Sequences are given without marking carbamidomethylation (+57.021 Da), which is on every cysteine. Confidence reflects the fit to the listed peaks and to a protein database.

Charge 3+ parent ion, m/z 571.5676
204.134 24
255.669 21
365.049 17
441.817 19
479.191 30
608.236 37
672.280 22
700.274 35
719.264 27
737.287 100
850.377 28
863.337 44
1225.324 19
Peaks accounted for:
ion	m/z
y_2 +GK	204.134
y_4 +CD	479.191
y_5 +E	608.236
y_6 +E	737.287
y_7 +L	850.377
b_6	700.274
b_7 +Y	863.337
y_6-H2O	719.264
a_6	672.280
Rank 1: VDHSTCYLEECDGK
Match probability: 0.90
Precursor error: -0.5 ppm | Cleavages seen: 6 of 13 | Observed mass: 1711.681 Da

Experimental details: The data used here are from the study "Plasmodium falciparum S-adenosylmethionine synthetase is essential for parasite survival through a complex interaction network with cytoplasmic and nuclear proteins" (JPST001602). Biotin labelling (50 µM); streptavidin bead enrichment; SP3 tryptic digestion; nanoLC on HSS-T3 C18 with a 40-min gradient; Orbitrap Exploris 480 positive-mode DDA Top10; label-free quantification in MaxQuant; three technical replicates. Protein cleavage by trypsin. MS/MS fragmentation: HCD.